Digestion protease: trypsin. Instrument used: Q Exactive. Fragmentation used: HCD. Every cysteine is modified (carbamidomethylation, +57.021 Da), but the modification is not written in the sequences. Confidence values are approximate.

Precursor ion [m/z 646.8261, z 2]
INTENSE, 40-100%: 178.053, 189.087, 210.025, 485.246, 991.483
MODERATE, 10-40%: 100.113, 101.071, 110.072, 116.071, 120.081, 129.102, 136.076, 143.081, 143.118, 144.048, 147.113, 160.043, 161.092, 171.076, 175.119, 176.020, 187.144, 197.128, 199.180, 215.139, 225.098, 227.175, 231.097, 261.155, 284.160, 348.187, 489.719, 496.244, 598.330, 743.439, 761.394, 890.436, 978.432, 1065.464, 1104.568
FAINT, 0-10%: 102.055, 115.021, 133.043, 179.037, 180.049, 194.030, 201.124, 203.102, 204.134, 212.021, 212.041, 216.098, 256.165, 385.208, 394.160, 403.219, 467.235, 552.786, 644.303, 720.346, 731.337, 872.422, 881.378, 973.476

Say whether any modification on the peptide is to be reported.
None.

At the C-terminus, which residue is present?
Residue: lysine (K).

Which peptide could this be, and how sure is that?
STITEYIHSGGK
Match confidence: 0.99

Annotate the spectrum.
y1: 147.113
y2: 204.134
y3: 261.155
y4: 348.187
y5: 485.246
y6: 598.330
y7: 761.394
y8: 890.436
y9: 991.483
y9 2+: 496.244
y10: 1104.568
y10 2+: 552.786
b2: 189.087
b4: 403.219
y1-H2O: 129.102
y5-H2O: 467.235
y8-H2O: 872.422
y9-H2O: 973.476
b2-H2O: 171.076
b3-H2O: 284.160
b4-H2O: 385.208
a2: 161.092
int(TI-CO): 187.144
int(TI-H2O): 197.128
int(TE-CO): 203.102
int(TI): 215.139
int(HS): 225.098
int(TE): 231.097
int(TEY): 394.160
Imm-E: 102.055
Imm-H: 110.072
Imm-Y: 136.076